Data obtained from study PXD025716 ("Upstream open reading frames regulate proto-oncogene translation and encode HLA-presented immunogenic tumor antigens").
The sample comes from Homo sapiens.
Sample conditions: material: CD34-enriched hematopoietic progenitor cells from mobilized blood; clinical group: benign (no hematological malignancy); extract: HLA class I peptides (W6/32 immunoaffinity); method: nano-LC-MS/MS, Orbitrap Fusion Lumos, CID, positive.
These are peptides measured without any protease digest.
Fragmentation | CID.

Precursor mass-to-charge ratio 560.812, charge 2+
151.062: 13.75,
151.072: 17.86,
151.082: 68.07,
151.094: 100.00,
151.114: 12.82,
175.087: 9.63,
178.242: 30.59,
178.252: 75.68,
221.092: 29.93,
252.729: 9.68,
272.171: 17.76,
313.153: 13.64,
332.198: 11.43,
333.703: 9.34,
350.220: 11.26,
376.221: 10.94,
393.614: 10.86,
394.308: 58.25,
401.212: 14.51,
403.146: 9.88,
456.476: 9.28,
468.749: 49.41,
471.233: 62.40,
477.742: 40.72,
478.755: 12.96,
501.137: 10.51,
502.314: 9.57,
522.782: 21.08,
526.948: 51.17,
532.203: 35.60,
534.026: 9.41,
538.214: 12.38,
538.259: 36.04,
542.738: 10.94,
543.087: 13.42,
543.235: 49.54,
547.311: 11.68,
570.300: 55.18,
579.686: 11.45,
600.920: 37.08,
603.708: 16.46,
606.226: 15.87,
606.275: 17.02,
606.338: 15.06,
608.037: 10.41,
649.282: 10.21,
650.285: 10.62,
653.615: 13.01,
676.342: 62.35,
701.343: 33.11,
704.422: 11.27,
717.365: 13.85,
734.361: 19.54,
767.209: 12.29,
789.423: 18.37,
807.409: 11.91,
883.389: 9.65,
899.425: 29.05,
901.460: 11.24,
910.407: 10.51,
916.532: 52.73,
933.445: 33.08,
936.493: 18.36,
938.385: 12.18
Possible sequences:
#1 ALFLFQEPR	90%
Elemental formula: C54H81N13O13
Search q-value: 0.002
Protein's organism: Homo sapiens
Neutral mass: 1119.609 Da
Interpreted peaks:
m/z 272.17: y2
m/z 332.20: b3
m/z 401.21: y3
m/z 468.75: y7++
m/z 676.34: y5
m/z 789.42: y6
m/z 936.49: y7